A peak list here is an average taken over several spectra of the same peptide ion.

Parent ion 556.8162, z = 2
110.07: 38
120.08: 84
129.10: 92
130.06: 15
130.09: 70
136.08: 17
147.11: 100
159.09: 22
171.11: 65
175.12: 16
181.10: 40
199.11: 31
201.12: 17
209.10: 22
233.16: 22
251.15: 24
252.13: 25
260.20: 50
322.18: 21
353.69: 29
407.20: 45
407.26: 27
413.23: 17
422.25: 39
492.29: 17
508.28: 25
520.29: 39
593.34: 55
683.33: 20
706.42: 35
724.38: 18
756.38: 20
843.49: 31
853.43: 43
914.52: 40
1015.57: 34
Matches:
1) PTAHIWFLK [99%]
Theoretical neutral mass: 1111.6179 Da | Intensity explained: 88% | Bonds covered: 8 of 8 | Protein: DNA-directed RNA polymerase subunit beta' (rpoC, P0A8T7) | Residues: 110-118 | Taxon: Escherichia coli | Residues whose order the peaks leave open: none
What each peak is: 110.07: immonium H, 120.08: immonium F, 129.10: y1-H2O, 130.09: y1-NH3, 147.11: y1, 159.09: immonium W, 171.11: a2, 181.10: b2-H2O, 199.11: b2, 209.10: int(AH), 251.15: int(HI), 252.13: b3-H2O, 260.20: y2, 322.18: int(AHI), 353.69: b6^2+, 407.20: b4, 407.26: y3, 422.25: y6^2+, 492.29: a5, 508.28: y8^2+, 520.29: b5, 593.34: y4, 706.42: y5, 843.49: y6, 853.43: b7, 914.52: y7, 1015.57: y8

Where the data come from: This sample is of Escherichia coli origin. MS/MS fragmentation: HCD.